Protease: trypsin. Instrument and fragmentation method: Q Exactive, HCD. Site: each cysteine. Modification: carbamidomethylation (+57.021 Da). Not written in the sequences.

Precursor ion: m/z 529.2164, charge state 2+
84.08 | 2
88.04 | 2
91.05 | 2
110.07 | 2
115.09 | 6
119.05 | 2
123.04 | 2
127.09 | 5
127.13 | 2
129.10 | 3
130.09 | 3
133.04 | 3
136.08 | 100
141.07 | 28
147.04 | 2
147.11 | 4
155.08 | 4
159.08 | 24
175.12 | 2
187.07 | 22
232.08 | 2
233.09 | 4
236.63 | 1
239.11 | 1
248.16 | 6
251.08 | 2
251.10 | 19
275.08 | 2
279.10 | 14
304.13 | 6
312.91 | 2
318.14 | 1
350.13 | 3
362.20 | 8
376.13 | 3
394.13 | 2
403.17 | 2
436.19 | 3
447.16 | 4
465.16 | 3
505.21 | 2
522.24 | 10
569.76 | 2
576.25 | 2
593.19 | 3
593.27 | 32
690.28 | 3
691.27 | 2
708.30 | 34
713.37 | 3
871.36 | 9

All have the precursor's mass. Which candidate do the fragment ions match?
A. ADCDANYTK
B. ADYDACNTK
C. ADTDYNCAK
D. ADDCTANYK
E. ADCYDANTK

ADYDACNTK (B). Matches (b and y ions) = 5 for A, 11 for B, 4 for C, 4 for D and 6 for E.

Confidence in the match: 0.99
Interpreted peaks:
| m/z | ion |
|---|---|
| 84.08 | immonium K-NH3 |
| 88.04 | immonium D |
| 129.10 | y1-H2O |
| 130.09 | y1-NH3 |
| 133.04 | immonium C(cam) |
| 136.08 | immonium Y |
| 147.11 | y1 |
| 159.08 | a2 |
| 187.07 | b2 |
| 232.08 | int. AC |
| 248.16 | y2 |
| 251.10 | int. DY-CO |
| 275.08 | int. CN |
| 279.10 | int. DY |
| 350.13 | b3 |
| 362.20 | y3 |
| 376.13 | int. CNT |
| 394.13 | int. DYD |
| 436.19 | y7++ |
| 465.16 | b4 |
| 505.21 | y4-NH3 |
| 522.24 | y4 |
| 576.25 | y5-NH3 |
| 593.27 | y5 |
| 690.28 | y6-H2O |
| 691.27 | y6-NH3 |
| 708.30 | y6 |
| 871.36 | y7 |